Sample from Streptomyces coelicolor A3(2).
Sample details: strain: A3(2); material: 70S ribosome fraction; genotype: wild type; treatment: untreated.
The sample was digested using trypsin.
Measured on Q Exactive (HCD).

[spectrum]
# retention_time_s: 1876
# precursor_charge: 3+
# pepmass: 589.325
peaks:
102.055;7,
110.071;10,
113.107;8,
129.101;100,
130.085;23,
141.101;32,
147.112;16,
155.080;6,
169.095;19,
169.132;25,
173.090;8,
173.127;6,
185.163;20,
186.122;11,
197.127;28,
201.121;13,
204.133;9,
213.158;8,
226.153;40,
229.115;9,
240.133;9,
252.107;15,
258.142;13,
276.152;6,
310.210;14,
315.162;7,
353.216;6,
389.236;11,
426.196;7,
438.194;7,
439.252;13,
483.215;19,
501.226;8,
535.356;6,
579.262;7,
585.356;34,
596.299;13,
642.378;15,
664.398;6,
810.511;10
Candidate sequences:
1) [+57.0215]-EAKDLVDGAPKPVLEK [very low]
Neutral mass: 1764.953 Da
Annotation: 129.10 = y1-H2O, 585.36 = y5, 130.09 = y1-NH3, 483.22 = b4-H2O, 147.11 = y1, 310.21 = int(PVL), 439.25 = int(PVLE), 596.30 = b5-H2O, 258.14 = y2-H2O, 389.24 = y3, 501.23 = b4, 315.16 = int(AKD), 102.06 = immonium E, 276.15 = y2, 664.40 = int(PKPVLE), 535.36 = int(PKPVL)